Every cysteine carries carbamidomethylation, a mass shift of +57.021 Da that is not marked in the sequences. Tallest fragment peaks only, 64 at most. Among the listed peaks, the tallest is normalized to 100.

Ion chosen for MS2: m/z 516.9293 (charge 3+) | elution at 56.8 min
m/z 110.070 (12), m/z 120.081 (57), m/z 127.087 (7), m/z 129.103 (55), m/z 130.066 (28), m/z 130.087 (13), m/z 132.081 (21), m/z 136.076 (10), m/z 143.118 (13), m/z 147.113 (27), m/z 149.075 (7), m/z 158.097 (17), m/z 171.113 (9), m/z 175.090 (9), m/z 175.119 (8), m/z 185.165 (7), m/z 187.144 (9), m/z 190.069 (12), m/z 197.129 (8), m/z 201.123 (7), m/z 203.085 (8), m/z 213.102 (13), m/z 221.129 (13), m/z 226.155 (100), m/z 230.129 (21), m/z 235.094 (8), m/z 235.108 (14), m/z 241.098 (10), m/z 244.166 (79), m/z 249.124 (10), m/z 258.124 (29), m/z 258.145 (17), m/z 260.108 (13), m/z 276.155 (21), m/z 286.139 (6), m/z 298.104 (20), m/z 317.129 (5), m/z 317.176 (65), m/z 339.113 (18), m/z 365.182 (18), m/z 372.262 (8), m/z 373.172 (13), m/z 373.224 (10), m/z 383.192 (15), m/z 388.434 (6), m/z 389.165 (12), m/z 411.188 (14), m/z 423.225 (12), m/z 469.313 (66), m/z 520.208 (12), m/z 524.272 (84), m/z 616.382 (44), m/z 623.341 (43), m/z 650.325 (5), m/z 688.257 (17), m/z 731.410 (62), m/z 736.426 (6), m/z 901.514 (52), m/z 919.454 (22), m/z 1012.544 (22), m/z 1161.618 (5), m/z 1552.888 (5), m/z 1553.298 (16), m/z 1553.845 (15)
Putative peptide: WAMMQGIDFPKPK (99%)
Modified residues: none; Calculated monoisotopic mass: 1547.7629 Da; Mass error: +2.1 ppm; Bond coverage: 10 of 12; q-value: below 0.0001; Stretches of unproven order: W1-A2, G6-I7
Identified fragments:
mz,ion
120.081,imm. F
129.103,y1-H2O
130.087,y1-NH3
147.113,y1
226.155,y2-H2O
230.129,a2
244.166,y2
258.124,b2
286.139,GID internal
317.129,MQG internal
372.262,y3
373.224,FPK internal
389.165,b3
469.313,y4
520.208,b4
616.382,y5
688.257,b6-NH3
731.410,y6
901.514,y8
1012.544,y9-NH3

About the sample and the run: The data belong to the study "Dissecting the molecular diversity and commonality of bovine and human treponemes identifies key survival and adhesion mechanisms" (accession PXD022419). Recorded for this sample: organism: Treponema phagedenis; material: cell pellet. Protein digestion was performed with trypsin. Spectrometer: Q Exactive.